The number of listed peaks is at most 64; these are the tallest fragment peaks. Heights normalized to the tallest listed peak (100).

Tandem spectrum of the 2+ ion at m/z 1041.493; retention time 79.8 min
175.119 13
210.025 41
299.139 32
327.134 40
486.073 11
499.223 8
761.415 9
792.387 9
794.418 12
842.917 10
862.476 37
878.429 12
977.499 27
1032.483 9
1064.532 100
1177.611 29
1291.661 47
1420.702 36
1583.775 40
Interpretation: YYATYENISDTSSGNKLR [almost certain]
Modifications: none; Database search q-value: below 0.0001; Protein: PhoP/Q and low Mg2+ inducible outer membrane protein H1 (oprH, G3XD11); Residues: 76-93; Precursor neutral mass: 2080.971 Da; Order not fixed by the main ion series: T11-L17
Fragment ions:
175.12: y(1)
299.14: a(2)
327.13: b(2)
499.22: b(4)
792.39: y(14)++
842.92: y(15)++
862.48: y(8)
878.43: y(16)++
977.50: y(9)
1032.48: prec-H2O++
1064.53: y(10)
1177.61: y(11)
1291.66: y(12)
1420.70: y(13)
1583.78: y(14)

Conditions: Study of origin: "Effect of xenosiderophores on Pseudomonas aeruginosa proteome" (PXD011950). Material from Pseudomonas aeruginosa PAO1 was analysed. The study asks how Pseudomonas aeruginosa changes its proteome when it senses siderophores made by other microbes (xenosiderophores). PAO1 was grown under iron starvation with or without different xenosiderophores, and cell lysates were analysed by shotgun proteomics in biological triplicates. Experimental condition: strain: PAO1; material: cell lysate; medium: iron-starvation medium. For digestion, trypsin was used. Run on Q Exactive.